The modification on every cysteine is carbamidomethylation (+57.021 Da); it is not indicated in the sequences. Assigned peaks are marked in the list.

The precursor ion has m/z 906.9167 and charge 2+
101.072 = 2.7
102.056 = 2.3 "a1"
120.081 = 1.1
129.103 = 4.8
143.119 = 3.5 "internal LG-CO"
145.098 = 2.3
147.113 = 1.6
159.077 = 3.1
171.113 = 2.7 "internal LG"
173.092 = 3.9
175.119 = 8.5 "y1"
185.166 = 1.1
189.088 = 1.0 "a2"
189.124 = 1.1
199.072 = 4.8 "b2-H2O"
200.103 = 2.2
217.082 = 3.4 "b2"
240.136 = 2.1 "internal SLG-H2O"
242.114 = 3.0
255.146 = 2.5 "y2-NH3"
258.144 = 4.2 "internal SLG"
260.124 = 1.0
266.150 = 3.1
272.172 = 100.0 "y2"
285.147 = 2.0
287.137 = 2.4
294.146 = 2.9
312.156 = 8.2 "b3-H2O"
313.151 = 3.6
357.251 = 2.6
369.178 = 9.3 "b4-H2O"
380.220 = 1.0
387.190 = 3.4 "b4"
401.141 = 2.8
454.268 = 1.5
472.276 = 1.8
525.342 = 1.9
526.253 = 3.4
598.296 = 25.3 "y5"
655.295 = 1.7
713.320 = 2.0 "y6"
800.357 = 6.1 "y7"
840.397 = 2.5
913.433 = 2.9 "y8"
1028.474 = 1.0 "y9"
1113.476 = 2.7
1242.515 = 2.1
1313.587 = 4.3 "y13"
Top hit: ESLGLGGGNDLSDPNDPR
Certainty: 0.99
Monoisotopic mass: 1811.8286 Da | Mass error: -5.4 ppm | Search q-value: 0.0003 | Protein: Rho GDP-dissociation inhibitor (rdi-1, Q7RVX7) | Protein positions: 44-61 | Residues whose order the peaks leave open: E1-S2, L3-G4, G6-N9, P14-D16

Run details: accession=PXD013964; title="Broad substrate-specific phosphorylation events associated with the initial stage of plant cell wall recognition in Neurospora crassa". Source species: Neurospora crassa. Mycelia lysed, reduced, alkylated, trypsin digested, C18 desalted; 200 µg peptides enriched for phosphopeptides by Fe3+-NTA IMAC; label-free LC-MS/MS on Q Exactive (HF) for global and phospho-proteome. The sample: strain: FGSC 2489; genotype: wild type; medium: Vogel's salts, pre-grown on 2% sucrose; treatment: cellobiose; dose: 0.5%; time: 2 minute. Digested with trypsin.